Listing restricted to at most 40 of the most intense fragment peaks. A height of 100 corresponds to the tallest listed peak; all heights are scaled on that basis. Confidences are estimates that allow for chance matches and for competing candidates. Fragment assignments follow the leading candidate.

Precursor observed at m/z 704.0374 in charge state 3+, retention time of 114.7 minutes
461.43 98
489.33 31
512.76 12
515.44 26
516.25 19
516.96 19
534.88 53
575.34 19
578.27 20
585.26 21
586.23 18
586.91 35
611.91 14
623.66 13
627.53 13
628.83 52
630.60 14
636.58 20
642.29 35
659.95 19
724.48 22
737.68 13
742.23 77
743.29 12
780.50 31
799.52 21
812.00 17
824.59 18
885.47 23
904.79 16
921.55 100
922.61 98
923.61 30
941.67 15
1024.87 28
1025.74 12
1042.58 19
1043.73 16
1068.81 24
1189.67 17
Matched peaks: y4 (489.33); y5 +F (636.58); y6 +T (737.68); y7 +S (824.59); y8 +P (921.55); y8^2+ (461.43); y9 +F (1068.81); y9^2+ (534.88); y10^2+ +T (585.26); y11^2+ +L (642.29); y13^2+ +LS (742.23); b5 (515.44); b10 (1042.58); b11 +F (1189.67); b16^2+ (904.79); b7-NH3 (724.48); b9 or y17^2+ (941.67)
Putative IDs: {"LDTNAILSLTFPSTFWAGR": "99%"}
Mods: none; Formula: C98H148N24O28; Calculated monoisotopic mass: 2109.0895 Da; Bond coverage: 11 of 18; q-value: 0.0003; Observed mass: 2109.090 Da; Order not shown by the fragments: L1-A5, L7-S8, A17-R19

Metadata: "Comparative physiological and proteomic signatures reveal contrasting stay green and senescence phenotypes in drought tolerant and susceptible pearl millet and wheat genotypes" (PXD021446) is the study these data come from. The study covers Triticum aestivum and [Pennisetum] glaucum subsp. monodii. Comparative physiological and proteomic study of drought stress responses in drought-tolerant and susceptible genotypes of pearl millet (843-22B, ICTP8203) and wheat (White Fife, TRI 5630). Roots, leaves and seeds were collected from well-watered control and drought-stressed plants with four biological replicates per condition to define stay-green and senescence proteome signatures. Experimental condition: extract: total protein, SDS-PAGE pre-fractionated, in-gel tryptic digest. The peptides come from proteins digested with trypsin. For these measurements the instrument was LTQ Orbitrap Elite and fragmentation was done by CID. MS2 resolution: low (0.5 m/z tolerance).